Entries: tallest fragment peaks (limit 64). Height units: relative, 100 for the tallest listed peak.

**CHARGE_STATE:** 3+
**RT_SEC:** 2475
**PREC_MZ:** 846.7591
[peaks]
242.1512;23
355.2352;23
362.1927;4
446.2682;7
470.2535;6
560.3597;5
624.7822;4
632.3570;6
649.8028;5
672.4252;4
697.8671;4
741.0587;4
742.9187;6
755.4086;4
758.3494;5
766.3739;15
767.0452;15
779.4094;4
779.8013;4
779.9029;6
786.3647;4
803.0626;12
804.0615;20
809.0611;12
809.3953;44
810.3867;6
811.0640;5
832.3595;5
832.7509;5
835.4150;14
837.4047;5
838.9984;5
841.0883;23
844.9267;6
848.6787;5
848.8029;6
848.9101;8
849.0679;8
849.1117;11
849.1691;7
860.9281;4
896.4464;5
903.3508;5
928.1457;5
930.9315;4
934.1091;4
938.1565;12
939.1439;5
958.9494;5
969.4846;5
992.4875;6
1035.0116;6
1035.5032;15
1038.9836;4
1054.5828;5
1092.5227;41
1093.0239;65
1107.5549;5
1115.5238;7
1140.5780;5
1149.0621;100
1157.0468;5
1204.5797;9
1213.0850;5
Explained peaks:
446.2682: y4
632.3570: y11^2
697.8671: y12^2
779.4094: y13^2
860.9281: y14^2
1035.5032: y17^2
1092.5227: y18^2
1149.0621: y19^2
766.3739: y19^3
1213.0850: y20^2
809.0611: y20^3
242.1512: b2
355.2352: b3
1204.5797: y20-NH3^2
841.0883: precursor-NH3^3
1093.0239: y18^2 isotope
Putative IDs:
#1 IQLNSN(deam)FYYMGYKDQLILTGR (0.50)
#2 IQLN(deam)SNFYYMGYKDQLILTGR (0.35)
#3 something else (0.15)
The doubt is over which residue is modified.
Observed mass: 2537.255 Da

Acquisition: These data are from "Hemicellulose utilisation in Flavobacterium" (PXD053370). Source organism: Flavobacterium sp. F52. Recorded for this sample: strain: DSM2064 (UW101); material: whole cells; medium: minimal A medium with glucose. Enzyme: trypsin. For these measurements the instrument was Orbitrap Fusion.